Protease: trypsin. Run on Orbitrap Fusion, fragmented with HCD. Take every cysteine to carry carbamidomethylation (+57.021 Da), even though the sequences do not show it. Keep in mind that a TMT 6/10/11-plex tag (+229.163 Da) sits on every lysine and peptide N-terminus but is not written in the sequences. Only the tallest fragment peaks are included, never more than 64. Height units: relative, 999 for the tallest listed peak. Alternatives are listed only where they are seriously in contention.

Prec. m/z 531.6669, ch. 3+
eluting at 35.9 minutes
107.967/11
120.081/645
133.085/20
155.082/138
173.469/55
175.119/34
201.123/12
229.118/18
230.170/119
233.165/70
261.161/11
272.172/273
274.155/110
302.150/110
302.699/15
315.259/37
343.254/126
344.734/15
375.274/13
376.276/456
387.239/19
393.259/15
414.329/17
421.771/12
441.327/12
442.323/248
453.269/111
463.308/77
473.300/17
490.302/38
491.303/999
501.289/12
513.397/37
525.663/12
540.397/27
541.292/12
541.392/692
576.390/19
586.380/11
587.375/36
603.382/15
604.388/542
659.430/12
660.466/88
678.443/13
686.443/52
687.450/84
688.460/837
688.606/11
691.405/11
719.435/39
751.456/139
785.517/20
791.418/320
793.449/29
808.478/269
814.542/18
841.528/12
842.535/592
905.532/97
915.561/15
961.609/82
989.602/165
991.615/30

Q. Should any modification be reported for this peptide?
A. No, none to report.

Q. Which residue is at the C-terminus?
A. Lysine (K).

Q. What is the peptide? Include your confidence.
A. IVVFPGFIDK
Assignment confidence: 99%

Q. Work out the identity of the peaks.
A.
- Imm-F, 120.081
- int PG, 155.082
- int ID-CO, 201.123
- int ID, 229.118
- intact tag, 230.170
- int FI-CO, 233.165
- int FI, 261.161
- int FPG, 302.150
- y3^2, 302.699
- a1, 315.259
- b1, 343.254
- y1, 376.276
- a2, 414.329
- b2, 442.323
- y6^2, 453.269
- y2, 491.303
- a3, 513.397
- prec-H2O^3, 525.663
- b3, 541.392
- y3-H2O, 586.380
- y3, 604.388
- a4, 660.466
- b4, 688.460
- y4, 751.456
- b5, 785.517
- y5, 808.478
- a6, 814.542
- b6, 842.535
- y6, 905.532
- a7, 961.609
- b7, 989.602

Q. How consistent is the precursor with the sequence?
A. m/z (calc) = 531.6654; error = +2.8 ppm.

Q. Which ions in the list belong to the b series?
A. b1, b2, b3, b4, b5, b6 and b7.

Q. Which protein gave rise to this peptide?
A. Fe2OG dioxygenase domain-containing protein (CHLRE_10g424900v5, A0A2K3D9F8), residues 131 to 140.

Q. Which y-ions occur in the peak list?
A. y1, y2, y3, y4, y5 and y6.